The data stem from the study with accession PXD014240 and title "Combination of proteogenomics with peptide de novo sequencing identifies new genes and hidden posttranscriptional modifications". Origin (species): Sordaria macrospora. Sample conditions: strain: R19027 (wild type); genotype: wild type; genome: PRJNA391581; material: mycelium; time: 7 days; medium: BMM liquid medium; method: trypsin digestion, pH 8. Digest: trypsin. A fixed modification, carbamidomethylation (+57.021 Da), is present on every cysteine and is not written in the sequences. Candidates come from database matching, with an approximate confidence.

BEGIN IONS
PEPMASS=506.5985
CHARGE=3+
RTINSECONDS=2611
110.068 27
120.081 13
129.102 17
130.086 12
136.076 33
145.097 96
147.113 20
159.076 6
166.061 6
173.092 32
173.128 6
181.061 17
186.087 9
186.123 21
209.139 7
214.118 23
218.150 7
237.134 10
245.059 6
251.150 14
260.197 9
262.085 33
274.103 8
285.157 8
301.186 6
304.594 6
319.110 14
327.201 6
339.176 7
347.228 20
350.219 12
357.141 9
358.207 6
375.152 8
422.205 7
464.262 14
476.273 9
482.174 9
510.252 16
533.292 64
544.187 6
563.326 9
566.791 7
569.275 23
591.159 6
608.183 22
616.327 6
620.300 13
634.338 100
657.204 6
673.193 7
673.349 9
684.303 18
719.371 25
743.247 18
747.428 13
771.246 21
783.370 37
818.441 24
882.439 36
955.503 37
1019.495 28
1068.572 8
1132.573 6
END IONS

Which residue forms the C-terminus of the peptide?
K (lysine).

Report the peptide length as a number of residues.
Its length is 14 residues.

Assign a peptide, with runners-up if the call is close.
#1 TANVIHVVDFGM(+15.99)AK (prob. 99%)

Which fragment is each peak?
ion	m/z
immonium F	120.081
y1-H2O+	129.102
y1-NH3+	130.086
a2+	145.097
y1+	147.113
b2+	173.092
y2+	218.150
int ANV	285.157
y3-CH4SO+	301.186
int NVI	327.201
int VIH	350.219
y4-CH4SO+	358.207
y4+	422.205
int NVIH	464.262
y9++	510.252
y10++	566.791
y5+	569.275
y11++	616.327
y6-CH4SO+	620.300
y12++	673.349
y6+	684.303
y7-CH4SO+	719.371
y7+	783.370
y8-CH4SO+	818.441
y8+	882.439
y9-CH4SO+	955.503
y9+	1019.495
y10+	1132.573